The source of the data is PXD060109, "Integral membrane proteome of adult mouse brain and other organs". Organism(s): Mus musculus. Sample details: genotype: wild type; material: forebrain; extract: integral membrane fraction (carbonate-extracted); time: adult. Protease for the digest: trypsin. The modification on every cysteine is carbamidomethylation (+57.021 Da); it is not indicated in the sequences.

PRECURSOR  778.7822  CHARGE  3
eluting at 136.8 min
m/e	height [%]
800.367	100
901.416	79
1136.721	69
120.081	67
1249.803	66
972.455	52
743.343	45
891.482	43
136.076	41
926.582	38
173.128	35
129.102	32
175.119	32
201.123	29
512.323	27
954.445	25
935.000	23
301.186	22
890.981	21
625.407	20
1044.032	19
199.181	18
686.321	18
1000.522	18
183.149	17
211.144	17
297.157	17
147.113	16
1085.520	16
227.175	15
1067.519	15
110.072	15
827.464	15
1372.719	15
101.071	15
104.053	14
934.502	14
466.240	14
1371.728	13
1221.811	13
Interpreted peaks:
mz,ion
120.081,immonium F
136.076,immonium Y
173.128,a2
175.119,y1
183.149,int. PI-CO
199.181,int. LL-CO
201.123,b2
211.144,int. PI
227.175,int. LL
466.240,y4
512.323,b9 2+
625.407,b11 2+
686.321,y6
743.343,y7
800.367,y8
901.416,y9
926.582,b8
954.445,y10-H2O
972.455,y10
1067.519,y11-H2O
1136.721,b10
1221.811,a11
1249.803,b11
Leading candidate: SLFLLRPVPILLATGGGYAGYR
Conf.: 0.99
Other possibilities: -
Mods: none
Formula: C111H176N28O27
Calculated mass: 2333.3260 Da
Precursor mass error: -0.5 ppm
Matched intensity: 72%
Cleavages seen: 12 of 21
Protein: Phosphatidylserine decarboxylase proenzyme, mitochondrial (Pisd, Q8BSF4)
Taxon: Mus musculus